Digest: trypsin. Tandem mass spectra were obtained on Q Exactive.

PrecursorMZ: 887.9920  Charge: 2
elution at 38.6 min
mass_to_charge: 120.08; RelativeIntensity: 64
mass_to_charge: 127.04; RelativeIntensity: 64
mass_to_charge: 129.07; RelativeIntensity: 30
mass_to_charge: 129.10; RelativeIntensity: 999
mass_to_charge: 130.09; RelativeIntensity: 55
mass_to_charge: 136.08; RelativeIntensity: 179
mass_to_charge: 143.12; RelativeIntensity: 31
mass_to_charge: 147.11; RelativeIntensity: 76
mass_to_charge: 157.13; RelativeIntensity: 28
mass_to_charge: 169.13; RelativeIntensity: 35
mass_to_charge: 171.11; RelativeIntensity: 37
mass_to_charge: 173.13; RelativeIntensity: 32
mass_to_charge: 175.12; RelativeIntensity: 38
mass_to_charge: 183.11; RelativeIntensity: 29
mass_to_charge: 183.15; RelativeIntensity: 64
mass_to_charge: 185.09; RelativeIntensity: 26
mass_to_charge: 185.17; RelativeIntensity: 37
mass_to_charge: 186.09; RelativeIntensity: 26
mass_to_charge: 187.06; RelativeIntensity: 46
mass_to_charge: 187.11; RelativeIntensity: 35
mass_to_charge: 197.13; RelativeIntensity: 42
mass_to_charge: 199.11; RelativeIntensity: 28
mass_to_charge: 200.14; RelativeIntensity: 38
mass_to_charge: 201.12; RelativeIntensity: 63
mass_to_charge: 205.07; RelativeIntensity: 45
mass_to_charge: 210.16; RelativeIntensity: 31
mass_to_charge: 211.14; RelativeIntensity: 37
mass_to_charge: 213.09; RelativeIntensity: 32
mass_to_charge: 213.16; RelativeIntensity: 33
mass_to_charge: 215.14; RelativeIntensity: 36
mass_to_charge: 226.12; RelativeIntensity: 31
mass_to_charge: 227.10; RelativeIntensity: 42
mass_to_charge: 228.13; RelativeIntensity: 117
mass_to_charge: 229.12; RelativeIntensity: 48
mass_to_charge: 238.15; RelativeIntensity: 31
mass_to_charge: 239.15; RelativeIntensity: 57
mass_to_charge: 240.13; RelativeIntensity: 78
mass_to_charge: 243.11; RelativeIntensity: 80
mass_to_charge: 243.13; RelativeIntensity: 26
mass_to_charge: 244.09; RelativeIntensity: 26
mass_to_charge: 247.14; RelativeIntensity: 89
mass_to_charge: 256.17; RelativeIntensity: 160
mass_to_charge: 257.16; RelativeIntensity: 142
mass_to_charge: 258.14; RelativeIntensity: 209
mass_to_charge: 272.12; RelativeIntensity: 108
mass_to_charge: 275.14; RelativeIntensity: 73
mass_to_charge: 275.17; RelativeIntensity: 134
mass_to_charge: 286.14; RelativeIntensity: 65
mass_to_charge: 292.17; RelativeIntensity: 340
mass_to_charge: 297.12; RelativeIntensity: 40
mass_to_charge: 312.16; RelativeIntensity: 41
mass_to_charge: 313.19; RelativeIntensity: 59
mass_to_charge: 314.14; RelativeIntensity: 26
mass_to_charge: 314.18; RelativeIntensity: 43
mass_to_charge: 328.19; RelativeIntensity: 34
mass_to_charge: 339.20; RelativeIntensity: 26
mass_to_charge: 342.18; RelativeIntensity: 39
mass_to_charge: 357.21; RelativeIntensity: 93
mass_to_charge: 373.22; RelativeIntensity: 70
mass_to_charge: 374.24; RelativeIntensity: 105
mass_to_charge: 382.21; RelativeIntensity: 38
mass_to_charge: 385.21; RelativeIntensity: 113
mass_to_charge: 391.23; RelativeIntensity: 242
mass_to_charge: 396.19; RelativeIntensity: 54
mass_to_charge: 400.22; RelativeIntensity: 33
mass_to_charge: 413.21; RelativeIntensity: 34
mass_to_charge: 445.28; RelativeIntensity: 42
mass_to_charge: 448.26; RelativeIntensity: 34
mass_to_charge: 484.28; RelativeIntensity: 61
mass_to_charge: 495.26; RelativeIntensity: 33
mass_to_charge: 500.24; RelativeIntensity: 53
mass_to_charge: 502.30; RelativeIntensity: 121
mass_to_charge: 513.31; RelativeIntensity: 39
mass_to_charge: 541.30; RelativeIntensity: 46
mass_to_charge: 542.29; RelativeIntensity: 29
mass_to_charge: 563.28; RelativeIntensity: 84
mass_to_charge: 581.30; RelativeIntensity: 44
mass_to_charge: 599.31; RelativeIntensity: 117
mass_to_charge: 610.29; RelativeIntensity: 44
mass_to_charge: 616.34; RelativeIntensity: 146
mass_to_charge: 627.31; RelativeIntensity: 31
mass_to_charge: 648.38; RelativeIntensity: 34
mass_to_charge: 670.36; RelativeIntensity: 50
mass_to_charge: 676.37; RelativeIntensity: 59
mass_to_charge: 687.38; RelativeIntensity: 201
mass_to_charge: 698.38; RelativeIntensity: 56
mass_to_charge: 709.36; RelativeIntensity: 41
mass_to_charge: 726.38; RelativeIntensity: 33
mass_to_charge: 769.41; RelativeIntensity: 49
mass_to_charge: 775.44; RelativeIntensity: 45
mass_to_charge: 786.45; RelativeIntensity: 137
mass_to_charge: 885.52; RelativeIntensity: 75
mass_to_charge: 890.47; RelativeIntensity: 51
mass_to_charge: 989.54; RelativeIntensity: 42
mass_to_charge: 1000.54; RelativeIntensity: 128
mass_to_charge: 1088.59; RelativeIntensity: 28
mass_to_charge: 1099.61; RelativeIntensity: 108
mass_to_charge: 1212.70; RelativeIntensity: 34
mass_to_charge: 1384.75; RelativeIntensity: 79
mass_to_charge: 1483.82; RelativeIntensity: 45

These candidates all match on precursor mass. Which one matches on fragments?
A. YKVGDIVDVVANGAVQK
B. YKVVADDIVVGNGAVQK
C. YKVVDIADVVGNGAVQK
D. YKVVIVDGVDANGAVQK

YKVGDIVDVVANGAVQK (A). Count the b and y ions that match: 23 for A, 12 for B, 10 for C and 12 for D.

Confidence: 99%
Labelled peaks: y1 at 147.11 | y2 at 275.17 | y3 at 374.24 | y4 at 445.28 | y5 at 502.30 | y6 at 616.34 | y7 at 687.38 | y8 at 786.45 | y9 at 885.52 | y10 at 1000.54 | y11 at 1099.61 | y12 at 1212.70 | y14 at 1384.75 | y15 at 1483.82 | b2 at 292.17 | b3 at 391.23 | b4 at 448.26 | b5 at 563.28 | b6 at 676.37 | b7 at 775.44 | b8 at 890.47 | b9 at 989.54 | b10 at 1088.59 | y1-H2O at 129.10 | y1-NH3 at 130.09 | y2-H2O at 257.16 | y2-NH3 at 258.14 | y3-NH3 at 357.21 | y7-NH3 at 670.36 | b2-NH3 at 275.14 | b3-H2O at 373.22 | a6 at 648.38 | int GA at 129.07 | int VA-CO at 143.12 | int VA at 171.11 | int IV-CO at 185.17 | int AN at 186.09 | int VQ-CO at 200.14 | int IV at 213.16 | int VQ at 228.13 | int ANG at 243.11 | int VGD at 272.12 | int GDI at 286.14 | int DIV at 328.19 | int VANG at 342.18 | int VGDI at 385.21 | Imm-Y at 136.08